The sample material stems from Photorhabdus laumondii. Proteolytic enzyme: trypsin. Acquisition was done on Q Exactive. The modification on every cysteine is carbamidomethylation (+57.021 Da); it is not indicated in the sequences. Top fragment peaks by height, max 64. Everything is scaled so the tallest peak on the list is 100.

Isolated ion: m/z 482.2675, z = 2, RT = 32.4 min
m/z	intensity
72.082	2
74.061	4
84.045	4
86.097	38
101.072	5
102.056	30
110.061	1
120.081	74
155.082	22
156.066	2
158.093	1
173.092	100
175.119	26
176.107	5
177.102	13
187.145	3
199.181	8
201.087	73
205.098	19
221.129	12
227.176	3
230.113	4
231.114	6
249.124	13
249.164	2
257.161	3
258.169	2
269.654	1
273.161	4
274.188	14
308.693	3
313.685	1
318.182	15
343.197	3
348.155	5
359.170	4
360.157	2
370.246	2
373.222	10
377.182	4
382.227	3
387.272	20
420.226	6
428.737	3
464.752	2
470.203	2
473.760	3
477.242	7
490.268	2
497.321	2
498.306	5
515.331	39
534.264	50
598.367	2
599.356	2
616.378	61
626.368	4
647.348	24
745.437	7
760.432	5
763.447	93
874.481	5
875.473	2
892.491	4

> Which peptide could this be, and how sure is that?
AEFTQLVR
Confidence: confident, 99%

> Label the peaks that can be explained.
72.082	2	Imm-V
74.061	4	Imm-T
84.045	4	Imm-E-H2O
86.097	38	Imm-L/I
101.072	5	Imm-Q
102.056	30	Imm-E
110.061	1	unknown
120.081	74	Imm-F
155.082	22	unknown
156.066	2	unknown
158.093	1	y1-NH3
173.092	100	a2
175.119	26	y1
176.107	5	unknown
177.102	13	unknown
187.145	3	unknown
199.181	8	unknown
201.087	73	b2
205.098	19	unknown
221.129	12	internal FT-CO
227.176	3	unknown
230.113	4	internal TQ
231.114	6	internal FT-H2O
249.124	13	internal FT
249.164	2	unknown
257.161	3	y2-NH3
258.169	2	y4++
269.654	1	unknown
273.161	4	unknown
274.188	14	y2
308.693	3	y5++
313.685	1	unknown
318.182	15	unknown
343.197	3	internal TQL
348.155	5	b3
359.170	4	internal FTQ-H2O
360.157	2	unknown
370.246	2	y3-NH3
373.222	10	y6-H2O++
377.182	4	internal FTQ
382.227	3	y6++
387.272	20	y3
420.226	6	unknown
428.737	3	unknown
464.752	2	unknown
470.203	2	unknown
473.760	3	unknown
477.242	7	unknown
490.268	2	internal FTQL
497.321	2	y4-H2O
498.306	5	y4-NH3
515.331	39	y4
534.264	50	unknown
598.367	2	y5-H2O
599.356	2	y5-NH3
616.378	61	y5
626.368	4	unknown
647.348	24	unknown
745.437	7	y6-H2O
760.432	5	unknown
763.447	93	y6
874.481	5	y7-H2O
875.473	2	y7-H2O iso1
892.491	4	y7
Another precursor seems to contribute: GFLIGGTSGR, charge 2, m/z 482.77; its peaks: b2 = 205.098 | b3 = 318.182 | y4 = 420.226 | y5 = 477.242 | y6 = 534.264 | y7 = 647.348 | y8 = 760.432